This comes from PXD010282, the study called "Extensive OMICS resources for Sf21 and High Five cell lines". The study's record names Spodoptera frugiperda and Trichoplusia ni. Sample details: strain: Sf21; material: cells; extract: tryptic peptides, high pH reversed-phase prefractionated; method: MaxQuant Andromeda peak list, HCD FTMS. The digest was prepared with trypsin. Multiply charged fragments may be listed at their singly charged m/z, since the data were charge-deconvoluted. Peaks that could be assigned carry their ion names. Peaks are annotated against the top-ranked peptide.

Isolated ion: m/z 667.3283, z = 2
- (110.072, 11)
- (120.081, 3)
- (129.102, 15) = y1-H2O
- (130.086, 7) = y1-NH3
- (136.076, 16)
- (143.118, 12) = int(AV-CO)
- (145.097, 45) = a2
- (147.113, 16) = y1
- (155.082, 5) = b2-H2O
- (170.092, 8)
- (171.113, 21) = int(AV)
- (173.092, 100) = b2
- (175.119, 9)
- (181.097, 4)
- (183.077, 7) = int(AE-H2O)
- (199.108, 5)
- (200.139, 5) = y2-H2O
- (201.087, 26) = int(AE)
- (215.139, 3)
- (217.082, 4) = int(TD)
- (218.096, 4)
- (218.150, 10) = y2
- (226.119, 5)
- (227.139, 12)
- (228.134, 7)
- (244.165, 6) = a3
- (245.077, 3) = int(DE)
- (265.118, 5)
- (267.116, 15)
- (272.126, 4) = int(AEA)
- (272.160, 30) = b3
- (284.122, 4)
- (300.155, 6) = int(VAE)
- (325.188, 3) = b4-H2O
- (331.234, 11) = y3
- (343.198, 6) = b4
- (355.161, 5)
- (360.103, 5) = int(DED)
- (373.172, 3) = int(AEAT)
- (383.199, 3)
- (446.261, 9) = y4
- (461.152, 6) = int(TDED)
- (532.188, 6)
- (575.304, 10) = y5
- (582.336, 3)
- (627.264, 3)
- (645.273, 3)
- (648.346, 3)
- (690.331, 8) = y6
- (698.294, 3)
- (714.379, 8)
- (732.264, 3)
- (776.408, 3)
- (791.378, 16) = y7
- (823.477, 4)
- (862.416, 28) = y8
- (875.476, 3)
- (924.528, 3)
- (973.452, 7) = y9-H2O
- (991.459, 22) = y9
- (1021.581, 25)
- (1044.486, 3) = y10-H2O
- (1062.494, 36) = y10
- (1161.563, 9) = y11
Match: TAVAEATDEDLAK
Assignment confidence: 0.99
Theoretical neutral mass: 1332.6409 Da | Intensity explained: 73% | Cleavages seen: 11 of 12 | Protein's organism: Spodoptera frugiperda | Order not shown by the fragments: T1-A2